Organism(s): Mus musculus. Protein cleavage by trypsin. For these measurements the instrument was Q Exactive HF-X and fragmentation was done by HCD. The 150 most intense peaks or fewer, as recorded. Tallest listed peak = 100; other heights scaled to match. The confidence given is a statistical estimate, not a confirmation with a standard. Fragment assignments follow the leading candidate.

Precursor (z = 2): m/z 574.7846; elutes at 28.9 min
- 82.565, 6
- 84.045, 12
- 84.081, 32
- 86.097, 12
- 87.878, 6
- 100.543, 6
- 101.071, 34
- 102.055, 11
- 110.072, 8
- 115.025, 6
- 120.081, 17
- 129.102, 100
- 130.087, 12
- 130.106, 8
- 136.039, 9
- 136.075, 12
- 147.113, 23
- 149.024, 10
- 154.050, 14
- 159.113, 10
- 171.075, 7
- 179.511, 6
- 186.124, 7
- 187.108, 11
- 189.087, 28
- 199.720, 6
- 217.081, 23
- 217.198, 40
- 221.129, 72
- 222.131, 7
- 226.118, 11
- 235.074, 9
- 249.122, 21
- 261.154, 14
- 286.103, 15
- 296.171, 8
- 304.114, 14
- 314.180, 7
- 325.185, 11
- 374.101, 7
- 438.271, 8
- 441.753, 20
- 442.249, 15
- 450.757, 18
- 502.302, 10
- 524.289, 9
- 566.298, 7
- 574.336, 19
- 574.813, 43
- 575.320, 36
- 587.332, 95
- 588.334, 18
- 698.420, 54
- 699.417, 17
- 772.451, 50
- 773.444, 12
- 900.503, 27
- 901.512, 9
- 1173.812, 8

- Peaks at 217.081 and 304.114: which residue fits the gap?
  Observed difference: 87.033. Matching residue: serine (S). Residue mass: 87.032.

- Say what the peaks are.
  y1+ = 147.11; y2+ = 261.15; y4+ = 502.30; y6+ = 698.42; b2+ = 217.08; b3+ = 304.11; y1-H2O+ = 129.10; y1-NH3+ = 130.09; b3-H2O+ = 286.10; a2+ = 189.09; internal PVQ = 325.19; internal PVQL = 438.27; Imm-E-H2O = 84.05; Imm-K-NH3 = 84.08; Imm-L/I = 86.10; Imm-Q = 101.07; Imm-E = 102.06; y1-H2O+ M+1 = 130.11; y6+ M+1 = 699.42

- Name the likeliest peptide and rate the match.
  SESM[+15.9949]PVQLNK (firm, 99%)

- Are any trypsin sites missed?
  Zero missed sites.

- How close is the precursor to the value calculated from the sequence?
  Calculated m/z: 574.7844; error: +0.3 ppm.